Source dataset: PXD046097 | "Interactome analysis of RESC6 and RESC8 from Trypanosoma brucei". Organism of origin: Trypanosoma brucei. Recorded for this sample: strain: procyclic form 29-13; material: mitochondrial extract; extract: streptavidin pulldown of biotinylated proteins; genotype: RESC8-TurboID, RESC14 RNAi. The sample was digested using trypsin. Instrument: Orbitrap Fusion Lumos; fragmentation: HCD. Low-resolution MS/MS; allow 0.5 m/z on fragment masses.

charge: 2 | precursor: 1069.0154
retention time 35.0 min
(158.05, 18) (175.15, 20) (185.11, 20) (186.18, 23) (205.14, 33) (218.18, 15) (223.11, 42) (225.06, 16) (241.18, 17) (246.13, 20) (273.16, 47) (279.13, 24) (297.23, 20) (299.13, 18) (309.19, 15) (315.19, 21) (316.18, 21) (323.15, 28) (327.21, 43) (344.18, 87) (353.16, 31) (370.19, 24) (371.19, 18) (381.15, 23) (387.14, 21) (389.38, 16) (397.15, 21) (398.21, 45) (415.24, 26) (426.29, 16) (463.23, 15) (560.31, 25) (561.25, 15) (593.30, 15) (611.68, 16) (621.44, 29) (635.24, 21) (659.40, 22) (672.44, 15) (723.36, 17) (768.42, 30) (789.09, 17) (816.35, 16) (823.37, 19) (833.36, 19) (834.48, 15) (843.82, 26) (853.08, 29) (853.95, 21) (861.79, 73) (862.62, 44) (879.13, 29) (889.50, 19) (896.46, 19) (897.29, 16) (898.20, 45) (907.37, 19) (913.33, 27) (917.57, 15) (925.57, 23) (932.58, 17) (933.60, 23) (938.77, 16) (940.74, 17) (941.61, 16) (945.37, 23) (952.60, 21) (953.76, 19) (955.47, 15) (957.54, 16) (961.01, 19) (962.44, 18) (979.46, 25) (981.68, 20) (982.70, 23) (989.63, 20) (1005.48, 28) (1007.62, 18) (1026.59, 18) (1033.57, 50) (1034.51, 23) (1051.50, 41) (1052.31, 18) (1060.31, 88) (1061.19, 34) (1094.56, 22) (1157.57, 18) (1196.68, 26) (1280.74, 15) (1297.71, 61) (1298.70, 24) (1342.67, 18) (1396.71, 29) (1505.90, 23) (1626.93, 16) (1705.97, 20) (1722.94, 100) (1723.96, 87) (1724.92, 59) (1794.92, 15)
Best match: SANAAPTQVTYHQAMNAYAK 99%
Modified residues: none | Formula: C92H141N27O30S | Calculated monoisotopic mass: 2136.0058 Da | Bonds covered: 11 of 19 | From protein: Pentacotripeptide-repeat region of PRORP domain-containing protein (Tb09.211.3720, Q38DD7) | Observed mass: 2136.016 Da
Peaks accounted for: 1722.94 y15, 1060.31 p-18^2+, 1723.96 y15 M+1, 344.18 b4, 861.79 y15^2+, 1297.71 y11, 1033.57 y9, 273.16 b3, 398.21 b5-17, 327.21 b4-17, 768.42 y7, 879.13 b17^2+, 1396.71 y12, 1196.68 y10, 415.24 b5, 1298.70 y11 M+1, 1034.51 y9 M+1, 381.15 y3, 316.18 a4, 397.15 b5-18, 387.14 a5, 896.46 y8, 823.37 b9-17, 723.36 b8-18, 218.18 y2